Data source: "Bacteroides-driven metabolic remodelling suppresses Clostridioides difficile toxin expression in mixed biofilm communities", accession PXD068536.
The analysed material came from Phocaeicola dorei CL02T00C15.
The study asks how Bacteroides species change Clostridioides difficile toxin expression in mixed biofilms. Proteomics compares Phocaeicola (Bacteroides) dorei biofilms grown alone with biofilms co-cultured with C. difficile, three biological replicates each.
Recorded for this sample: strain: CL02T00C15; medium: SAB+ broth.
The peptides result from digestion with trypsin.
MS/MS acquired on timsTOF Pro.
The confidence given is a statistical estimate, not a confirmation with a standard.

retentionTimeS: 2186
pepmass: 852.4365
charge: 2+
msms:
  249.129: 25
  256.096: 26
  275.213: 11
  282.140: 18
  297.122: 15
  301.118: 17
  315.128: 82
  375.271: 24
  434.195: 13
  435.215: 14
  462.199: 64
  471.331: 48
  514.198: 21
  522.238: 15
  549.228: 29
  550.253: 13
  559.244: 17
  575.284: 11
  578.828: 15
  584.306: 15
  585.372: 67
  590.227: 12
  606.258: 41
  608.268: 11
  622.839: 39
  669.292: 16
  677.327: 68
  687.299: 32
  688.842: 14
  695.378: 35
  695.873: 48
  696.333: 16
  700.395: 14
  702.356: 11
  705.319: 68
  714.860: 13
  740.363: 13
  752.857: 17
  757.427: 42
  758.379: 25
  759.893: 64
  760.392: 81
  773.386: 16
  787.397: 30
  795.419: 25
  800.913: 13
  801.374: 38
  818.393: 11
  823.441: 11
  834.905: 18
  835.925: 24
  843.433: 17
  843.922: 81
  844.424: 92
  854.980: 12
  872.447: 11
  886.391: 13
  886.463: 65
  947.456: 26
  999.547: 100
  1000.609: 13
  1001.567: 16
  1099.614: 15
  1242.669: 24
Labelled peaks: y2 275.213, y4 471.331, y5 585.372, y6 700.395, y7 757.427, y8 886.463, y9 999.547, y12 1242.669, y13²⁺ 695.378, y14²⁺ 759.893, y15²⁺ 795.419, b3 315.128, b4 462.199, b5 549.228, b6 606.258, b7 705.319, b8 818.393, b9 947.456, y8-NH3²⁺ 435.215, b3-H2O 297.122, b7-H2O 687.299, b8-NH3 801.374, a7 677.327, p-H2O²⁺ 843.433, p-NH3²⁺ 843.922, y13²⁺ iso1 695.873, y14²⁺ iso1 760.392, p-NH3²⁺ iso1 844.424
Candidate sequences:
* NAEFSGVLEGDNPVKK: firm, 99%
Modifications: none | Chemical formula: C74H118N20O26 | Mass error: +3.4 ppm | Share of listed intensity explained: 68% | Bonds covered: 13 of 15 | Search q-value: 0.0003 | Measured neutral mass: 1702.858 Da | Order not shown by the fragments: P13-V14